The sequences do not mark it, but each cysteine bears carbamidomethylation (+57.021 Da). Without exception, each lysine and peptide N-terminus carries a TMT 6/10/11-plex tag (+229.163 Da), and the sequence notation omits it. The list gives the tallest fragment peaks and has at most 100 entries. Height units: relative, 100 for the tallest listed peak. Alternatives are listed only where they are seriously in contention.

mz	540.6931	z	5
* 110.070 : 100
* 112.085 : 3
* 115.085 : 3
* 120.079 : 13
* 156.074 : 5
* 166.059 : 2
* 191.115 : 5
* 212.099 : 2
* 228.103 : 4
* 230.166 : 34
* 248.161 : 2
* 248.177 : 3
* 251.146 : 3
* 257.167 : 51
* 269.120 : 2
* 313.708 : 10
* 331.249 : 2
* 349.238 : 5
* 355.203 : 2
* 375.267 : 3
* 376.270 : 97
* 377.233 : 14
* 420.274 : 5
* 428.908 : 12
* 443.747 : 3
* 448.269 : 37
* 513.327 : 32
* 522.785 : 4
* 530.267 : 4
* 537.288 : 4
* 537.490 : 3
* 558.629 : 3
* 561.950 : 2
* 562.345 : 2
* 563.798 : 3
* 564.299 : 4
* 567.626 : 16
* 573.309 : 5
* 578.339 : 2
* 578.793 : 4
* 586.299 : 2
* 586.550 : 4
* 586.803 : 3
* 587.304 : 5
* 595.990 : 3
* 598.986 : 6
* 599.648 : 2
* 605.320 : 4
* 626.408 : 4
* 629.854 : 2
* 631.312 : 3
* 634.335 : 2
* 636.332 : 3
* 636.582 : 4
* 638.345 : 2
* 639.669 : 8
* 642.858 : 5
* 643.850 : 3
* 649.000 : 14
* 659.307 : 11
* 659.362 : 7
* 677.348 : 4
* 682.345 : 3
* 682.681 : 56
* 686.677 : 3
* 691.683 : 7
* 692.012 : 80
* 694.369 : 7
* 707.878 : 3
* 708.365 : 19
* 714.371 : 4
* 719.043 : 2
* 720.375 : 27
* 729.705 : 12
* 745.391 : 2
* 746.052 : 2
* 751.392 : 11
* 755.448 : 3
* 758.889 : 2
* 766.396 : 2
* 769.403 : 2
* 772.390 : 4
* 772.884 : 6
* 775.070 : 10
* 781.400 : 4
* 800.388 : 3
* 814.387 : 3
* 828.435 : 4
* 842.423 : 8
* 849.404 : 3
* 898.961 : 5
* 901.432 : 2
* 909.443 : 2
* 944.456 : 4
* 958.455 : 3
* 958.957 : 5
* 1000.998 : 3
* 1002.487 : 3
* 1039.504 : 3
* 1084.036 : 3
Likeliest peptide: FAPNQTRELEERIMELHK (99%)
Modifications: only the fixed ones | Intensity explained: 71% | Backbone bonds with an ion: 16 of 17 | Neutral mass: 2698.429 Da | Order not fixed by the main ion series: T6-R7
Marked peaks: [(376.270, "y1"), (513.327, "y2"), (257.167, "y2++"), (626.408, "y3"), (313.708, "y3++"), (755.448, "y4"), (443.747, "y5++"), (578.339, "y7++"), (642.858, "y8++"), (428.908, "y8+++"), (828.435, "y11++"), (638.345, "y13+++"), (719.043, "y15+++"), (751.392, "y16+++"), (775.070, "y17+++"), (377.233, "b1"), (448.269, "b2"), (659.362, "b4"), (522.785, "b7++"), (587.304, "b8++"), (643.850, "b9++"), (708.365, "b10++"), (772.884, "b11++"), (567.626, "b12+++"), (605.320, "b13+++"), (649.000, "b14+++"), (692.012, "b15+++"), (729.705, "b16+++"), (769.403, "b5-H2O"), (578.793, "b8-NH3++"), (842.423, "b12-NH3++"), (898.961, "b13-NH3++"), (349.238, "a1"), (420.274, "a2"), (537.288, "prec-NH3^5"), (212.099, "internal-PN"), (251.146, "internal-LH"), (530.267, "internal-ERIM"), (110.070, "H immonium"), (112.085, "R-NH3 immonium"), (120.079, "F immonium"), (230.166, "tag ion"), (537.490, "prec-NH3^5 13C")]

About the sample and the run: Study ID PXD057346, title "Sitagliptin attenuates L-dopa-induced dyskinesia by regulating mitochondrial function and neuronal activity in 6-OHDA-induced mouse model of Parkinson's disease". The sample under study is from Mus musculus. The sample: run type: fraction series; material: striatum; mixed conditions: vehicle + L-dopa and sitagliptin + L-dopa; fraction: fraction 07. Proteolysis was carried out with trypsin. Precursors were fragmented using HCD; instrument: Orbitrap Exploris 240.